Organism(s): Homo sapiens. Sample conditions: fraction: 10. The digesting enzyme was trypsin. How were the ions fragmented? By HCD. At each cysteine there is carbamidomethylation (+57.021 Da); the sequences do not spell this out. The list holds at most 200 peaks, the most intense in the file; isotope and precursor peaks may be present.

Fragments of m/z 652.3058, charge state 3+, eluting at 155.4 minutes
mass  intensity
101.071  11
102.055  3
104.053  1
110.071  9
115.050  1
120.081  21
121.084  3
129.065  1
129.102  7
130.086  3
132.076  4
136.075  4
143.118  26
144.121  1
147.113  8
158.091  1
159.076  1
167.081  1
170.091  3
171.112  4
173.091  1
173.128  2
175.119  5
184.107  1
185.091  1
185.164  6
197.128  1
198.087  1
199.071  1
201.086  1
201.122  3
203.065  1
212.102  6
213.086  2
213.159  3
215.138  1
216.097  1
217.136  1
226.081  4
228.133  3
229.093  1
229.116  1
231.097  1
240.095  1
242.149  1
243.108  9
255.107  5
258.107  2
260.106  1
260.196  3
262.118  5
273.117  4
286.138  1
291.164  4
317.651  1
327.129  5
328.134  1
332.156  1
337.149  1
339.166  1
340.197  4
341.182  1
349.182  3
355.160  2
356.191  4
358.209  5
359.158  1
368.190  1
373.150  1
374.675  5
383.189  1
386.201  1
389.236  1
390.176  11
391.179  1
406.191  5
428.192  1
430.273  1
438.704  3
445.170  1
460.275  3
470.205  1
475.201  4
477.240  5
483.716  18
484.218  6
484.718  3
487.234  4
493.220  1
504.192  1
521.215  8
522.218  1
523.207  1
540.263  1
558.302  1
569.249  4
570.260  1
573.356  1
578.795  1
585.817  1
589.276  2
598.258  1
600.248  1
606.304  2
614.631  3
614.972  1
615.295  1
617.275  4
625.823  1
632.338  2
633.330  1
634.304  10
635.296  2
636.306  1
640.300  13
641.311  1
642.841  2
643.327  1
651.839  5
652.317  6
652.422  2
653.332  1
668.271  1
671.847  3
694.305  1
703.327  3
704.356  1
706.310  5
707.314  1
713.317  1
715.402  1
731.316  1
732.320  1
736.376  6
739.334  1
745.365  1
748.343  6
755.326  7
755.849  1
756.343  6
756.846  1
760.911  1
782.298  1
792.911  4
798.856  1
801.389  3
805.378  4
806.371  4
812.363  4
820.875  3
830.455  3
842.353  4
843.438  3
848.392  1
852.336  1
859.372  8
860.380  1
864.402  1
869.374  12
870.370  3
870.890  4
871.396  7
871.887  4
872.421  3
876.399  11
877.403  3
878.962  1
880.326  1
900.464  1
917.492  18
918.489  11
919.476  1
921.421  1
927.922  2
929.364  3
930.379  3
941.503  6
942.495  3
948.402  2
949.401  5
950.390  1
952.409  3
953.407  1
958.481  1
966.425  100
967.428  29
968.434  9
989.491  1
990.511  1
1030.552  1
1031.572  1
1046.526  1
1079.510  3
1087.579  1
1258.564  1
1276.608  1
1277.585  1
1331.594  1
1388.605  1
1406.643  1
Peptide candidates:
- FNQMLNQIPNDYQSSR, probability 99%
Molecular formula: C83H127N25O28S; Precursor mass error: -2.4 ppm; Source protein: Collagen alpha-1(XII) chain (COL12A1, Q99715); Location: 2923-2938; Species: Homo sapiens; Order not shown by the fragments: F1-N2
Fragment ions: 175.119 y(1), 349.182 y(3), 477.240 y(4), 640.300 y(5), 755.326 y(6), 869.374 y(7), 966.425 y(8), 483.716 y(8)++, 1079.510 y(9), 540.263 y(9)++, 262.118 b(2), 390.176 b(3), 521.215 b(4), 634.304 b(5), 748.343 b(6), 876.399 b(7), 989.491 b(8), 158.091 y(1)-NH3, 332.156 y(3)-NH3, 949.401 y(8)-NH3, 475.201 y(8)-NH3++, 373.150 b(3)-NH3, 504.192 b(4)-NH3, 617.275 b(5)-NH3, 731.316 b(6)-NH3, 859.372 b(7)-NH3, 493.220 a(4), 606.304 a(5), 184.107 internal PN-CO, 198.087 internal QS-H2O, 212.102 internal PN, 216.097 internal QS, 228.133 internal LN, 242.149 internal QI, 243.108 internal NQ, 260.106 internal QM, 327.129 internal PND, 356.191 internal LNQ, 487.234 internal NQML, 101.071 immonium Q, 104.053 immonium M, 120.081 immonium F, 136.075 immonium Y, 121.084 immonium F 13C, 328.134 internal PND 13C, 391.179 b(3) 13C, 484.218 y(8)++ 13C, 484.718 y(8)++ 13C2, 522.218 b(4) 13C, 732.320 b(6)-NH3 13C, 860.380 b(7)-NH3 13C, 870.370 y(7) 13C, 877.403 b(7) 13C, 967.428 y(8) 13C, 968.434 y(8) 13C2